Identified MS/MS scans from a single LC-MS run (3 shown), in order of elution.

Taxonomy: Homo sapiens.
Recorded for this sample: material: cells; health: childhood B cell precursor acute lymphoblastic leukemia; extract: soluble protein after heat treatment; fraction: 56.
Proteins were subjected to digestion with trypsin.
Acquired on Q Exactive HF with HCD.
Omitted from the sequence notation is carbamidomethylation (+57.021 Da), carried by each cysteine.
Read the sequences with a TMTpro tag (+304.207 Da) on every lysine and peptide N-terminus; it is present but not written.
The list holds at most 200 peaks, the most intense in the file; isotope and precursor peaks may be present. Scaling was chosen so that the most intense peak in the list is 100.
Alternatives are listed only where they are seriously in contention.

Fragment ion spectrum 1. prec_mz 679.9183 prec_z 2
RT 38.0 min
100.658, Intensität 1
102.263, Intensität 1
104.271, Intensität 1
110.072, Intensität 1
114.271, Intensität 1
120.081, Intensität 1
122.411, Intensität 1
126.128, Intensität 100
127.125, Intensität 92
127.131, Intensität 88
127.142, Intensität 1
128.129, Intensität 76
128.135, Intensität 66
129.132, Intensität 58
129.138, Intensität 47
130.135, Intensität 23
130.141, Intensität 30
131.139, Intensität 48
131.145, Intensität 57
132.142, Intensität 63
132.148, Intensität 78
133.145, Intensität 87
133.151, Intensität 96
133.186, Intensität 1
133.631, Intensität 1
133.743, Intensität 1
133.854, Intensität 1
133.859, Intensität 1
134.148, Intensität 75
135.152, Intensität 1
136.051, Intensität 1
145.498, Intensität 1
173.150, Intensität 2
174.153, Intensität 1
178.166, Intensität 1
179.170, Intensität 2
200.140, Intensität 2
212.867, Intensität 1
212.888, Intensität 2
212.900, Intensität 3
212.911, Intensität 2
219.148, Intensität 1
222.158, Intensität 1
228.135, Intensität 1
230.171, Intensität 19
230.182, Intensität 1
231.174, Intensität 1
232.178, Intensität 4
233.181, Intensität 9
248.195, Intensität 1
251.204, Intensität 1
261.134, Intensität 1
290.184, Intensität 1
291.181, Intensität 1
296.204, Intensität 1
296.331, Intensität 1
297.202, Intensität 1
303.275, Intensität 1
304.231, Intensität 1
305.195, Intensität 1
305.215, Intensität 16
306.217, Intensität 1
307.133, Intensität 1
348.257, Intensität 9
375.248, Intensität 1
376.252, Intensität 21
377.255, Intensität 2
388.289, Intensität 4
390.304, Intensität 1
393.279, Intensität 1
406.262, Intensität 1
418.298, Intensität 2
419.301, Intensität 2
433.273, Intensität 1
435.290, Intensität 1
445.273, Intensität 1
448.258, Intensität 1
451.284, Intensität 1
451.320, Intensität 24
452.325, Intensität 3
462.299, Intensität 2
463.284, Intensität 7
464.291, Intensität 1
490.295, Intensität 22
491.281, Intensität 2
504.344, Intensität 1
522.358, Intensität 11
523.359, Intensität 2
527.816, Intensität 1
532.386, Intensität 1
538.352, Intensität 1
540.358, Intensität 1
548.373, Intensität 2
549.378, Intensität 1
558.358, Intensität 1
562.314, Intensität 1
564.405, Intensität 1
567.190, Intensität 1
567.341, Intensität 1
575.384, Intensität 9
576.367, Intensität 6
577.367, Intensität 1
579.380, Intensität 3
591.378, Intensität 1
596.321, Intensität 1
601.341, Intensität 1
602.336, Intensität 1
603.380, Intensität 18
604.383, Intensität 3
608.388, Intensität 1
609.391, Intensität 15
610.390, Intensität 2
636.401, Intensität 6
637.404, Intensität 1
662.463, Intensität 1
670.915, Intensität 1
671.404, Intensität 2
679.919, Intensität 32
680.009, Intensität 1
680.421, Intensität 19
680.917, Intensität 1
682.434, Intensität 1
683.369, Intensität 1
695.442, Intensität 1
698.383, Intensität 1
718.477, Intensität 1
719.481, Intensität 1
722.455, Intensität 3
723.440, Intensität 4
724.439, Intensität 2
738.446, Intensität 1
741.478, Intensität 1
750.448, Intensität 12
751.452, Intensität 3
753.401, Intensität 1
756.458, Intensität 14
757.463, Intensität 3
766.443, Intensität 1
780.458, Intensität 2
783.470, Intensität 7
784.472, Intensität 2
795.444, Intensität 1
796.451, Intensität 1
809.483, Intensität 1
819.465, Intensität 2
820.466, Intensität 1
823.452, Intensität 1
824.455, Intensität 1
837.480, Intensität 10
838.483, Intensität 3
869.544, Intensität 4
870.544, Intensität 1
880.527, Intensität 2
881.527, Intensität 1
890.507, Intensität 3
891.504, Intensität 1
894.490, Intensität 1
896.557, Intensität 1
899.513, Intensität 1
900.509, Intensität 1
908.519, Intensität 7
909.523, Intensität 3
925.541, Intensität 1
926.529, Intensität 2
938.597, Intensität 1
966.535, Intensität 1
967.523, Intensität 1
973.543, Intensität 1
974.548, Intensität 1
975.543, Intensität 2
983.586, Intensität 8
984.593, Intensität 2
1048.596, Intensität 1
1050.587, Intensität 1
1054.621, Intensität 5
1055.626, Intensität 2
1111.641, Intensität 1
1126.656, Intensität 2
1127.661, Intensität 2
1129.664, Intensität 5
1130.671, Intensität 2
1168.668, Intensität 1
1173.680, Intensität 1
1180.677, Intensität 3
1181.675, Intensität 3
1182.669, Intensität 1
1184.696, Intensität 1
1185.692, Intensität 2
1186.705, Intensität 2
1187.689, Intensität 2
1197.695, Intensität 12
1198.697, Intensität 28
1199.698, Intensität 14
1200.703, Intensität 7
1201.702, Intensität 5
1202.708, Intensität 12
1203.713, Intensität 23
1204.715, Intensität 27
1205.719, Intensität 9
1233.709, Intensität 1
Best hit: ANIFSAK [99%]
Mods: only the fixed ones; Matched intensity: 81%; Protein's organism: Homo sapiens
Fragment assignments: 120.081: Imm-F; 126.128: reporter ion; 127.125: reporter ion; 127.131: reporter ion; 128.129: reporter ion; 128.135: reporter ion; 129.132: reporter ion; 129.138: reporter ion; 130.135: reporter ion; 130.141: reporter ion; 131.139: reporter ion; 131.145: reporter ion; 132.142: reporter ion; 132.148: reporter ion; 133.145: reporter ion; 133.151: reporter ion; 134.148: reporter ion; 135.152: reporter ion; 200.140: NI-CO internal; 228.135: NI internal; 305.215: whole tag; 306.217: whole tag isotope; 348.257: a1; 376.252: b1; 377.255: b1 isotope; 451.320: y1; 452.325: y1 isotope; 462.299: a2; 490.295: b2; 504.344: y2-H2O; 522.358: y2; 523.359: y2 isotope; 575.384: a3; 591.378: y3-H2O; 603.380: b3; 604.383: b3 isotope; 609.391: y3; 610.390: y3 isotope; 670.915: p-H2O(2+); 671.404: p-NH3(2+); 679.919: p(2+); 680.421: p(2+) isotope; 680.917: p(2+) 2nd isotope; 722.455: a4; 738.446: y4-H2O; 750.448: b4; 751.452: b4 isotope; 756.458: y4; 757.463: y4 isotope; 809.483: a5; 819.465: b5-H2O; 820.466: b5-H2O isotope; 837.480: b5; 838.483: b5 isotope; 869.544: y5; 870.544: y5 isotope; 880.527: a6; 881.527: a6 isotope; 890.507: b6-H2O; 891.504: b6-H2O isotope; 908.519: b6; 909.523: b6 isotope; 983.586: y6; 984.593: y6 isotope

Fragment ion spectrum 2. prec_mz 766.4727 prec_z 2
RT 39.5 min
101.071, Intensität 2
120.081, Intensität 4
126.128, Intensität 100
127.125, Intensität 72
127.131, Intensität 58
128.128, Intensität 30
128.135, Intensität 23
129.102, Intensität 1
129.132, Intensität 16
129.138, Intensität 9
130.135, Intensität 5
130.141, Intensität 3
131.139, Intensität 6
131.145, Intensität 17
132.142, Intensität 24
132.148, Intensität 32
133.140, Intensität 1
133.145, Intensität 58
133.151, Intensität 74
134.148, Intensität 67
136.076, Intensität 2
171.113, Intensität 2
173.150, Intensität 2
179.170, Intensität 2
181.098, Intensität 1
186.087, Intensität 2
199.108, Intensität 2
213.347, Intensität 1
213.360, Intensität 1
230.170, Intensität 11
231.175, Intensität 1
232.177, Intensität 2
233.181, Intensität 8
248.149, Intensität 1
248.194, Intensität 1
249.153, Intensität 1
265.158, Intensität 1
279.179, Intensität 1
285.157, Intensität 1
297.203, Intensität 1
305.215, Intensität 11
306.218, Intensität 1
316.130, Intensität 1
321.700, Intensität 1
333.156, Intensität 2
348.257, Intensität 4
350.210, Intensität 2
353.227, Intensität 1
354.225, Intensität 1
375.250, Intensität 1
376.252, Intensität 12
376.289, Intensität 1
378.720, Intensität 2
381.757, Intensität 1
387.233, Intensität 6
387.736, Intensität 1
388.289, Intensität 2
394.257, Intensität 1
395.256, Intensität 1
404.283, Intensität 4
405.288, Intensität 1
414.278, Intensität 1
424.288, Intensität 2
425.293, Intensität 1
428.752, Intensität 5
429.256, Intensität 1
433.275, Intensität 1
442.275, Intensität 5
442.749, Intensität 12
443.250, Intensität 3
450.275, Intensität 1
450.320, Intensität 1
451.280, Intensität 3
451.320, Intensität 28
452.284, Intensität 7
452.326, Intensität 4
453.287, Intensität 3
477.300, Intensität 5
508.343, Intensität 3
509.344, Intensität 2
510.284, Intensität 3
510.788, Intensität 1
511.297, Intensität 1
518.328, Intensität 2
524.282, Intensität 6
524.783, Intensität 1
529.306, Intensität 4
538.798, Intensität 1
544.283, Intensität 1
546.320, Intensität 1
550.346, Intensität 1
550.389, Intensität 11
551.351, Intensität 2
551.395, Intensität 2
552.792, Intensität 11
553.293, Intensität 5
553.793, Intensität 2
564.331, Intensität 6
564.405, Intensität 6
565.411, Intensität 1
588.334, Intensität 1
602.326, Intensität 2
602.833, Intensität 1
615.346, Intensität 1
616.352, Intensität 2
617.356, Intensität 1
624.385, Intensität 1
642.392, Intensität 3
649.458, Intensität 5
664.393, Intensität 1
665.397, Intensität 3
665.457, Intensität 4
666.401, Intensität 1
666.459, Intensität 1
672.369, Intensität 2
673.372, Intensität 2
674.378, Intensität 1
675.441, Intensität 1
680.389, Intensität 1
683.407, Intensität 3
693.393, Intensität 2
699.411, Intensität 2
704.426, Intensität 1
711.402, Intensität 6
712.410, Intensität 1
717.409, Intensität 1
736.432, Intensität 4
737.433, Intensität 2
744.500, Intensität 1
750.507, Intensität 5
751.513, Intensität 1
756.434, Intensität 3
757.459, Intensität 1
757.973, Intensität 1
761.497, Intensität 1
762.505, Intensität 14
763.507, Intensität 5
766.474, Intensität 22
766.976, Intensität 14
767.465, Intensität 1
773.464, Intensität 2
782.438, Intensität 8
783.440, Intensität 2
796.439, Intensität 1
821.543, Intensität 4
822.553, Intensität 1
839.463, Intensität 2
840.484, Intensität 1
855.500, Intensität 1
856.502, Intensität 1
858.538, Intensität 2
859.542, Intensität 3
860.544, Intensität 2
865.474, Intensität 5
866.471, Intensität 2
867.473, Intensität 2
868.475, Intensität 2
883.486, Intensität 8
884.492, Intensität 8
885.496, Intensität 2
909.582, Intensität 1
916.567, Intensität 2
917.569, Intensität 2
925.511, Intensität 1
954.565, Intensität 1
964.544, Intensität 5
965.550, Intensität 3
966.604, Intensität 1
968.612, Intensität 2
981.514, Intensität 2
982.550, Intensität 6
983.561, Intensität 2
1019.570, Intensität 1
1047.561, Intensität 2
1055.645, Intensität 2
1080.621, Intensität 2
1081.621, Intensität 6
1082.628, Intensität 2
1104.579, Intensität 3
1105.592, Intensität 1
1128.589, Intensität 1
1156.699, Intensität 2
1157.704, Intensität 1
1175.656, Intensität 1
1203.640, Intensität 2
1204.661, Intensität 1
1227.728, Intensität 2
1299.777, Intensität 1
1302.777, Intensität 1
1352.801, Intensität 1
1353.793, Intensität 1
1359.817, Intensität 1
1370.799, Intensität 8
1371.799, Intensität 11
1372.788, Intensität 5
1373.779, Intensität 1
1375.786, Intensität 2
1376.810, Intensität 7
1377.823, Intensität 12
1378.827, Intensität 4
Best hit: ATSFATVVK [99%]
Mods: only the fixed ones; Matched intensity: 70%; Protein's organism: Homo sapiens
Fragment assignments: 120.081: Imm-F; 126.128: reporter ion; 127.125: reporter ion; 127.131: reporter ion; 128.128: reporter ion; 128.135: reporter ion; 129.132: reporter ion; 129.138: reporter ion; 130.135: reporter ion; 130.141: reporter ion; 131.139: reporter ion; 131.145: reporter ion; 132.142: reporter ion; 132.148: reporter ion; 133.140: reporter ion; 133.145: reporter ion; 133.151: reporter ion; 134.148: reporter ion; 305.215: whole tag; 306.218: whole tag isotope; 348.257: a1; 376.252: b1; 451.320: y1; 452.326: y1 isotope; 477.300: b2; 546.320: b3-H2O; 550.389: y2; 551.395: y2 isotope; 564.331: b3; 649.458: y3; 683.407: a4; 693.393: b4-H2O; 711.402: b4; 712.410: b4 isotope; 750.507: y4; 751.513: y4 isotope; 757.459: p-H2O(2+); 766.474: p(2+); 766.976: p(2+) isotope; 782.438: b5; 783.440: b5 isotope; 821.543: y5; 822.553: y5 isotope; 865.474: b6-H2O; 866.471: b6-H2O isotope; 883.486: b6; 884.492: b6 isotope; 885.496: b6 2nd isotope; 954.565: a7; 964.544: b7-H2O; 965.550: b7-H2O isotope; 968.612: y6; 982.550: b7; 983.561: b7 isotope; 1055.645: y7; 1081.621: b8; 1082.628: b8 isotope; 1156.699: y8; 1157.704: y8 isotope

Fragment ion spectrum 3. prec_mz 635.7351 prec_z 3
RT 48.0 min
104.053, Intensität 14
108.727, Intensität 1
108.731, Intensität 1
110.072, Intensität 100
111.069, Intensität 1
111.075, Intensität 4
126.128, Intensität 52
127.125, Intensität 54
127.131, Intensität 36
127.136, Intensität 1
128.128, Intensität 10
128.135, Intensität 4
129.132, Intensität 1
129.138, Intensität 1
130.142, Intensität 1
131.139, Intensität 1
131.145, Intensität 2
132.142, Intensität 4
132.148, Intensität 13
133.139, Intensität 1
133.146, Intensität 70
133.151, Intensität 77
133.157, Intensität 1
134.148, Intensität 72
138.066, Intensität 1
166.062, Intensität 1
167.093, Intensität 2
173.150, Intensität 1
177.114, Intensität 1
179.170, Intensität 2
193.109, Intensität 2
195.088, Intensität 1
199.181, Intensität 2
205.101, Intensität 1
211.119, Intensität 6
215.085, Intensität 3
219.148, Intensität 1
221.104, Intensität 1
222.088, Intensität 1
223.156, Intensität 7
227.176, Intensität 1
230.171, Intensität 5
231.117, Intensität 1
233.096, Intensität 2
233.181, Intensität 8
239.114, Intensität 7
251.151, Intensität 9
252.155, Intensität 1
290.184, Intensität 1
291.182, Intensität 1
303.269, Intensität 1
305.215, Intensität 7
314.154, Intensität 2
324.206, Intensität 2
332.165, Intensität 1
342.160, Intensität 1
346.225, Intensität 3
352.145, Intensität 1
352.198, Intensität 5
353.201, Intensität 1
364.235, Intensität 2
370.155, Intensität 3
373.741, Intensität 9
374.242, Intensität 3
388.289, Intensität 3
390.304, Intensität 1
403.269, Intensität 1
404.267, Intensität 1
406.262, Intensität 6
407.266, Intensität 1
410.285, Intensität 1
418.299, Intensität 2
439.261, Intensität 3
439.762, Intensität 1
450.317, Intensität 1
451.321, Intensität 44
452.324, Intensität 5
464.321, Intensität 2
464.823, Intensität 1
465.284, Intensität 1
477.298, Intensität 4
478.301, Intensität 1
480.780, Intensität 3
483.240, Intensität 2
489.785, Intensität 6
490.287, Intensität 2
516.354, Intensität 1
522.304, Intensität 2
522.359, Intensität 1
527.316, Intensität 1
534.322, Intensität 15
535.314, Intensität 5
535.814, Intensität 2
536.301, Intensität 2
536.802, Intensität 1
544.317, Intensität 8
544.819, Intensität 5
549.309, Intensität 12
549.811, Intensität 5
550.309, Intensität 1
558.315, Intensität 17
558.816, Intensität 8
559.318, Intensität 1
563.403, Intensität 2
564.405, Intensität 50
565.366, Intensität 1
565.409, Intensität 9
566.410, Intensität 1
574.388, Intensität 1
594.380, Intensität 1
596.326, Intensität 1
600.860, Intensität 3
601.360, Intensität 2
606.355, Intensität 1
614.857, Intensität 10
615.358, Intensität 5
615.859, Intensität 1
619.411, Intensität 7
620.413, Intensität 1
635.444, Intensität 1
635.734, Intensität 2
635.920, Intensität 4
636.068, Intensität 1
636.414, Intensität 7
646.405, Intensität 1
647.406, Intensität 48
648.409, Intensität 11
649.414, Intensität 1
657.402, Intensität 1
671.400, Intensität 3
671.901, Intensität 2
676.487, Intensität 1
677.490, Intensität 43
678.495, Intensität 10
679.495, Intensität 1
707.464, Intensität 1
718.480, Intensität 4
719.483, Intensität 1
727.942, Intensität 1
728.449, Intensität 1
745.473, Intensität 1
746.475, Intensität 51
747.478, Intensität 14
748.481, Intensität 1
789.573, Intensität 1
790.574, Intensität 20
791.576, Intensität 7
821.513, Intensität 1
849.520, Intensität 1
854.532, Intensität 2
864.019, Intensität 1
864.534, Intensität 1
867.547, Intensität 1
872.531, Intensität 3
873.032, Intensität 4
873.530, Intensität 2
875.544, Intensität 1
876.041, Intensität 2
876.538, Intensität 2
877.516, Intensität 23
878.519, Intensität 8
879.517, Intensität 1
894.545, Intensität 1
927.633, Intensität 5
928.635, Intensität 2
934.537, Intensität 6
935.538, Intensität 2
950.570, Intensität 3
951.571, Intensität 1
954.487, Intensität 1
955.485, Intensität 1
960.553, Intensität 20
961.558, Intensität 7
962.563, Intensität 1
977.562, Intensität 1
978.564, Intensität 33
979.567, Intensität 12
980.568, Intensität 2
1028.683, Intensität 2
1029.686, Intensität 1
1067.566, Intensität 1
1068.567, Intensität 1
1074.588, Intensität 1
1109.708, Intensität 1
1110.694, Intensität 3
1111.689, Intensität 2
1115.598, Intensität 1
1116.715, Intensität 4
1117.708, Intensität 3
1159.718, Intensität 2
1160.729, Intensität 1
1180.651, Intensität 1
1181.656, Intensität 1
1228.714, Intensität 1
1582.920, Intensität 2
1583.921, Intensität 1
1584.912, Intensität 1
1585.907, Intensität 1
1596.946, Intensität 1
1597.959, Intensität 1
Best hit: TAGLVMTHLILK [99%]
Mods: only the fixed ones; Matched intensity: 86%; Protein's organism: Homo sapiens
Fragment assignments: 104.053: Imm-M; 110.072: Imm-H; 111.075: Imm-H isotope; 126.128: reporter ion; 127.125: reporter ion; 127.131: reporter ion; 127.136: reporter ion; 128.128: reporter ion; 128.135: reporter ion; 129.132: reporter ion; 129.138: reporter ion; 130.142: reporter ion; 131.139: reporter ion; 131.145: reporter ion; 132.142: reporter ion; 132.148: reporter ion; 133.139: reporter ion; 133.146: reporter ion; 133.151: reporter ion; 133.157: reporter ion; 134.148: reporter ion; 199.181: LI-CO internal; 205.101: MT-CO internal; 211.119: TH-CO internal; 215.085: MT-H2O internal; 221.104: TH-H2O internal; 223.156: HL-CO internal; 227.176: LI internal; 231.117: VM internal; 233.096: MT internal; 239.114: TH internal; 251.151: HL internal; 252.155: HL internal isotope; 305.215: whole tag; 314.154: VMT-H2O internal; 332.165: VMT internal; 352.145: MTH-H2O internal; 352.198: THL internal; 353.201: THL internal isotope; 364.235: HLI internal; 370.155: MTH internal; 406.262: b1; 407.266: b1 isotope; 451.321: y1; 452.324: y1 isotope; 464.321: y5(2+); 464.823: y5(2+) isotope; 465.284: THLI internal; 477.298: b2; 478.301: b2 isotope; 483.240: MTHL internal; 534.322: b3; 549.309: b8-H2O(2+); 549.811: b8-H2O(2+) isotope; 550.309: b8-H2O(2+) 2nd isotope; 558.315: b8(2+); 558.816: b8(2+) isotope; 559.318: b8(2+) 2nd isotope; 564.405: y2; 565.409: y2 isotope; 566.410: y2 2nd isotope; 614.857: b9(2+); 615.358: b9(2+) isotope; 615.859: b9(2+) 2nd isotope; 619.411: a4; 620.413: a4 isotope; 635.734: p(3+); 636.068: p(3+) isotope; 647.406: b4; 648.409: b4 isotope; 649.414: b4 2nd isotope; 671.400: b10(2+); 671.901: b10(2+) isotope; 677.490: y3; 678.495: y3 isotope; 679.495: y3 2nd isotope; 718.480: a5; 719.483: a5 isotope; 727.942: b11(2+); 728.449: b11(2+) isotope; 746.475: b5; 747.478: b5 isotope; 748.481: b5 2nd isotope; 790.574: y4; 791.576: y4 isotope; 849.520: a6; 877.516: b6; 878.519: b6 isotope; 879.517: b6 2nd isotope; 927.633: y5; 928.635: y5 isotope; 950.570: a7; 951.571: a7 isotope; 960.553: b7-H2O; 961.558: b7-H2O isotope; 962.563: b7-H2O 2nd isotope; 978.564: b7; 979.567: b7 isotope; 980.568: b7 2nd isotope; 1028.683: y6; 1029.686: y6 isotope; 1159.718: y7; 1160.729: y7 isotope; 1228.714: b9